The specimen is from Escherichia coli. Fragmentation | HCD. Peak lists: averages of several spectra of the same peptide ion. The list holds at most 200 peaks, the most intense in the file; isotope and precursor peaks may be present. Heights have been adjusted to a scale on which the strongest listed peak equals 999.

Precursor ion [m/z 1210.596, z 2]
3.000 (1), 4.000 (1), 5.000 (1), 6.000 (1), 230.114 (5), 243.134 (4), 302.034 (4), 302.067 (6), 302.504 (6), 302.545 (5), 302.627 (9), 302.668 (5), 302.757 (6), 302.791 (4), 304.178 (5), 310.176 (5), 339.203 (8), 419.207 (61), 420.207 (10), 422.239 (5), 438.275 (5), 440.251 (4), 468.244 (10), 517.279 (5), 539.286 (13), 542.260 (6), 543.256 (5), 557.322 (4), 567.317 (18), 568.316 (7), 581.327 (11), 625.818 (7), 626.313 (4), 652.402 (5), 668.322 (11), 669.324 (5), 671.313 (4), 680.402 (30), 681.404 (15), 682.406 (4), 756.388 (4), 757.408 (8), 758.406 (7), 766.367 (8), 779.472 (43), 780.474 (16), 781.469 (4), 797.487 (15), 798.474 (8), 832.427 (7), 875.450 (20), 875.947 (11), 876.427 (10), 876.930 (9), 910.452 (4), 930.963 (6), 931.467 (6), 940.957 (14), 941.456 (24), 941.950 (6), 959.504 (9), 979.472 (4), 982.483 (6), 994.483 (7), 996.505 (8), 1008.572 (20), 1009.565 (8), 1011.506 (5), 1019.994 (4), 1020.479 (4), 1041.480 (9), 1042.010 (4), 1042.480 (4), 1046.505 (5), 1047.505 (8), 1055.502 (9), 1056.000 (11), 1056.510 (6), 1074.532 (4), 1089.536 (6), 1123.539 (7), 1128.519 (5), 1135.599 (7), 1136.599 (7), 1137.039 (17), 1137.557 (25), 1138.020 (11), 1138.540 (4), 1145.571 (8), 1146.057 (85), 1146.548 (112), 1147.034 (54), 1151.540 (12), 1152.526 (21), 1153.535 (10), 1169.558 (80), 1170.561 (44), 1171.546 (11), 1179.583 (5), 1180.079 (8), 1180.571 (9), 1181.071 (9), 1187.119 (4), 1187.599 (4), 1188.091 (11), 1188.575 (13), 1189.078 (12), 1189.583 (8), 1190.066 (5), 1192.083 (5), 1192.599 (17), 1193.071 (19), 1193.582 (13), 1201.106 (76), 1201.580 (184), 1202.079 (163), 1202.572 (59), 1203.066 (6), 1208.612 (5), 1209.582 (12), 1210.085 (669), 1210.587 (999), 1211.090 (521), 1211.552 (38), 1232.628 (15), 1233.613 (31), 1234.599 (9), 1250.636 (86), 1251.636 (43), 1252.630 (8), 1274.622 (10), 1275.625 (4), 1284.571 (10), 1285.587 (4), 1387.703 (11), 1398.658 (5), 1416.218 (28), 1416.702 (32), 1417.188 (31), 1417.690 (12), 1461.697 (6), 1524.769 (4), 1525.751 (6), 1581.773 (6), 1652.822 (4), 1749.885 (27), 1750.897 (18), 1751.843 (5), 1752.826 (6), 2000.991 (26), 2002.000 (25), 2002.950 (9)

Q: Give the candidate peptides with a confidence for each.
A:
#1 ELWNQPAGHLEADETLVEAAAR (confidence 99%)

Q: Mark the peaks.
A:
- b2+, 243.134
- y5+, 517.279
- b4+, 543.256
- b5+, 671.313
- y17++, 875.450
- y17++ iso1, 875.947
- y18-NH3++, 930.963
- y18-NH3++ iso1, 931.467
- y9+, 959.504
- y19++, 996.505
- y10+, 1074.532
- y20++, 1089.536
- b21++, 1123.539
- y21-H2O++, 1137.039
- y21-NH3++, 1137.557
- y11+, 1145.571
- y21++, 1146.057
- y21++ iso1, 1146.548
- y21++ iso2, 1147.034
- precursor-H2O++, 1201.580
- precursor-H2O++ iso1, 1202.079
- precursor-H2O++ iso2, 1202.572
- precursor-H2O++ iso3, 1203.066
- precursor++, 1210.587
- precursor++ iso1, 1211.090
- y12+, 1274.622
- y12+ iso1, 1275.625
- y13+, 1387.703
- b13+, 1461.697
- y14+, 1524.769
- y14+ iso1, 1525.751
- y15+, 1581.773
- y16+, 1652.822
- y17+, 1749.885
- y17+ iso1, 1750.897

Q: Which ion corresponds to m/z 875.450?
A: The ion at m/z 875.450 is y17++, corresponding to the last 17 residues (PAGHLEADETLVEAAAR), charge 2+.

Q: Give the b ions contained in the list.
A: b2, b4, b5, b13 and b21.